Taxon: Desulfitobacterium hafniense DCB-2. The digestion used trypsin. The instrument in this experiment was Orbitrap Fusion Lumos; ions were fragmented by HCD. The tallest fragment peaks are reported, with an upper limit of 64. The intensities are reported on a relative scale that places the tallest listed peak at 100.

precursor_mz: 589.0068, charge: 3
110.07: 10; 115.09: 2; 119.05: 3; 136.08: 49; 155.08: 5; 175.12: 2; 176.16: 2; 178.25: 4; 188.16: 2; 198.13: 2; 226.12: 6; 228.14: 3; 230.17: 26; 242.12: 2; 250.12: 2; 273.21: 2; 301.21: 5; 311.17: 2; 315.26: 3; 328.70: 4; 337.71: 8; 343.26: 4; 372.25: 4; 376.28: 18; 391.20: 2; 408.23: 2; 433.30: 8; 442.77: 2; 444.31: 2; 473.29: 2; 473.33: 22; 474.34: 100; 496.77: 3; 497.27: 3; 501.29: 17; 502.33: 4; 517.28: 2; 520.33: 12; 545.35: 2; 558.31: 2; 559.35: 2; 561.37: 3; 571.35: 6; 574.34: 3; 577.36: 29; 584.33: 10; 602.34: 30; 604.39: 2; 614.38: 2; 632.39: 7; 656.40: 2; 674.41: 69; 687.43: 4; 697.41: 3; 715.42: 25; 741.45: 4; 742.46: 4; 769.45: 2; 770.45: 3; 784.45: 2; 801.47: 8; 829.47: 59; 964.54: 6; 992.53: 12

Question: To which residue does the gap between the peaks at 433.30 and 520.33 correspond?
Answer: gap=87.03; residue=serine (S); residue mass=87.03

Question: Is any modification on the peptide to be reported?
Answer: Yes; a TMT 6/10/11-plex tag on the N-terminus and a TMT 6/10/11-plex tag on K13.

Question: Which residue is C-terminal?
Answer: The residue is lysine (K).

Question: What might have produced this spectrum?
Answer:
- [TMT6plex]-AAETLNYVPGSGK[TMT6plex] (99%)

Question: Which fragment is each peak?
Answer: 376.28 (y1 +K[TMT6plex]); 433.30 (y2 +G); 520.33 (y3 +S); 577.36 (y4 +G); 674.41 (y5 +P); 337.71 (y5++); 301.21 (b1 +[TMT6plex]-A); 372.25 (b2 +A); 501.29 (b3 +E); 602.34 (b4 +T); 715.42 (b5 +L); 829.47 (b6 +N); 992.53 (b7 +Y); 559.35 (y4-H2O); 656.40 (y5-H2O); 328.70 (y5-H2O++); 517.28 (y8-NH3++); 584.33 (b4-H2O); 697.41 (b5-H2O); 273.21 (a1); 473.29 (a3); 574.34 (a4); 687.43 (a5); 801.47 (a6); 964.54 (a7); 155.08 (PG internal); 228.14 (LN internal); 242.12 (PGS internal); 391.20 (LNY internal); 136.08 (imm Y); 230.17 (intact tag)

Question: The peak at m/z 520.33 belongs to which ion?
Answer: The ion at m/z 520.33 is y3, corresponding to the last 3 residues (SGK), charge 1+.

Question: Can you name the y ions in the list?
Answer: y1, y2, y3, y4 and y5.

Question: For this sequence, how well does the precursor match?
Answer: The mass error is +9.2 ppm, as the calculated m/z is 589.0014.

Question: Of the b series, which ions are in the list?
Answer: b1, b2, b3, b4, b5, b6 and b7.